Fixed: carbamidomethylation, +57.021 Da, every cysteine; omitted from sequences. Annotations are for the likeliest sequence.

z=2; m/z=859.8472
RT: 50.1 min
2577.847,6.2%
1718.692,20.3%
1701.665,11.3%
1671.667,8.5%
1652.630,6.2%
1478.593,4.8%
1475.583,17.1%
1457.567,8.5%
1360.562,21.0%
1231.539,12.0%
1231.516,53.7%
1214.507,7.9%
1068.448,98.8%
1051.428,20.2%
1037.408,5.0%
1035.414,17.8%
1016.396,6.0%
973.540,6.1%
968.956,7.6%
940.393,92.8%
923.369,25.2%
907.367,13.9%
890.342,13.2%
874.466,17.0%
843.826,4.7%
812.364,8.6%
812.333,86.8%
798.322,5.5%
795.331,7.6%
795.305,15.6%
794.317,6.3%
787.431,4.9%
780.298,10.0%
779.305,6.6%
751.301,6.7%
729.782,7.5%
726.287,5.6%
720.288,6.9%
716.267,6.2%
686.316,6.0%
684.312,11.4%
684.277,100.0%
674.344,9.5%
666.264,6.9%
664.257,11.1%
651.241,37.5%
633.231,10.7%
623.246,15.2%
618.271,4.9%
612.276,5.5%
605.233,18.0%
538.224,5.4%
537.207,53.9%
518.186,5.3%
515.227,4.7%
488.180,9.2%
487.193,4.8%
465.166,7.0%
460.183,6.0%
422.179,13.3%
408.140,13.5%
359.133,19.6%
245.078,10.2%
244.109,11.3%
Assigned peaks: 244.109 b(2); 245.078 int DE; 359.133 b(3); 408.140 int DEY; 422.179 y(3); 460.183 a(4); 488.180 b(4); 537.207 y(4); 623.246 a(5); 633.231 b(5)-H2O; 651.241 b(5); 666.264 y(5)-H2O; 684.277 y(5); 729.782 y(11)-NH3(2+); 751.301 a(6); 779.305 b(6); 794.317 y(6)-H2O; 795.305 y(6)-NH3; 812.333 y(6); 890.342 b(7)-NH3; 907.367 b(7); 923.369 y(7)-NH3; 940.393 y(7); 1035.414 b(8); 1051.428 y(8)-NH3; 1068.448 y(8); 1214.507 y(9)-NH3; 1231.516 y(9); 1360.562 y(10); 1457.567 y(11)-H2O; 1475.583 y(11); 1718.692 p
Match: GWDEYQQQFDSCR
Conf.: high, 99%
PTMs: only the fixed ones
Chemical formula: C73H99N21O26S
Bonds covered: 9 of 12
Neutral mass: 1717.680 Da
Residues whose order the peaks leave open: G1-W2, S11-R13

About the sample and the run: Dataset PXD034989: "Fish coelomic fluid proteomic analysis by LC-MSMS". Digestion protease: trypsin. MS used: timsTOF Pro.